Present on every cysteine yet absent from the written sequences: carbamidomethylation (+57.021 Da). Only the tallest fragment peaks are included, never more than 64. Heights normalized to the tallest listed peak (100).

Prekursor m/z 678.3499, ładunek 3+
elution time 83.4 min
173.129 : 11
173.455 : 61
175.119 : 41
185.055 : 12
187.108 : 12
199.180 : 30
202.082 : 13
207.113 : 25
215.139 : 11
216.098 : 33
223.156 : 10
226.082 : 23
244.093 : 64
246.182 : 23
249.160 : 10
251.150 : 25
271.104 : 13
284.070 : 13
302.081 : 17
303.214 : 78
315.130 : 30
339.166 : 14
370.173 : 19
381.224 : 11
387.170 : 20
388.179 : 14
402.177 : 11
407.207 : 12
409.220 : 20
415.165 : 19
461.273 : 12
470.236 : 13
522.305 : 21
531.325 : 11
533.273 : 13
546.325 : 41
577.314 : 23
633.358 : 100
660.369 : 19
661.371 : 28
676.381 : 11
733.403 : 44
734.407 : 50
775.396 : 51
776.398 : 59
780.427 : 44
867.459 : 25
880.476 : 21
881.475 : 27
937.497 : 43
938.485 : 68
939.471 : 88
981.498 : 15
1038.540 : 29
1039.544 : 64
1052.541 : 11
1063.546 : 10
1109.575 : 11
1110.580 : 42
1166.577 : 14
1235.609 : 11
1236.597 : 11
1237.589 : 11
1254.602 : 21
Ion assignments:
y(2) 246.182
y(3)²⁺ 173.129
y(6) 546.325
y(7) 633.358
y(8) 780.427
y(9) 867.459
y(10) 981.498
y(13) 1254.602
b(11) 1052.541
b(12) 1166.577
b(8)-H2O²⁺ 381.224
b(13)-H2O 1235.609
b(13)-NH3 1236.597
int SGG 202.082
int GTLH 409.220
Leading candidate: SGLGTLHLTGN[Deamidated]NSFSGGSVVK - 70%; alternatively anything else - 30%

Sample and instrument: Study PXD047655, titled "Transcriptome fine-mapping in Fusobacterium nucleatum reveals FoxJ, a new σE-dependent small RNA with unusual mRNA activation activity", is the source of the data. Source species: Fusobacterium nucleatum subsp. nucleatum ATCC 23726. Sample details: strain: ATCC 23726; material: cells; genome: NZ_CP028109.1. Proteins were cut into peptides with trypsin. Acquired on Orbitrap Fusion with HCD.